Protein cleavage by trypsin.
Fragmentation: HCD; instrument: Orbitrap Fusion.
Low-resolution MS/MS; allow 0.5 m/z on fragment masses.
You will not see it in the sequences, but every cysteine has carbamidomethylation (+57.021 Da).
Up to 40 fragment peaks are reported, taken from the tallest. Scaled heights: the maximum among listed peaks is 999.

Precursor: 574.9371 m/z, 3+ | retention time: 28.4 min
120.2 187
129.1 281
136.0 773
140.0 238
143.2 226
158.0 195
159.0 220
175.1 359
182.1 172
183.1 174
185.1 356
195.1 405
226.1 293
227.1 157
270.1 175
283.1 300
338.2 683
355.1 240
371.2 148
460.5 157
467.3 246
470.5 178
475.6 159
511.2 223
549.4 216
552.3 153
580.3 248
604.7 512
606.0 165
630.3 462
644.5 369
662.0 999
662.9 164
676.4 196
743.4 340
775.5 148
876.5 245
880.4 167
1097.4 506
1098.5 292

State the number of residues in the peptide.
Number of residues: 14.

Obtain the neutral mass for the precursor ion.
1721.789 Da, the result of (m/z minus 1.00728) times 3.

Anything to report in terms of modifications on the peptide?
No reportable modification.

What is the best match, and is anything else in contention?
ETGLPQGCHIYEYR
Confidence: 0.99

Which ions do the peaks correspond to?
- Imm-Y, 136.0
- y1, 175.1
- b3-H2O, 270.1
- y2, 338.2
- y3, 467.3
- y8++, 549.4
- y4, 630.3
- y10++, 662.0
- y5, 743.4
- y6, 880.4
- y8, 1097.4
- y8 isotope, 1098.5

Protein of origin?
DIS3-like exonuclease 2 (DIS3L2, A0A8D1RBY4), residues 563 to 576 (not unique: other genes encoding it, 5).

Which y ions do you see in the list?
y1, y2, y3, y4, y5, y6, y8 and y10.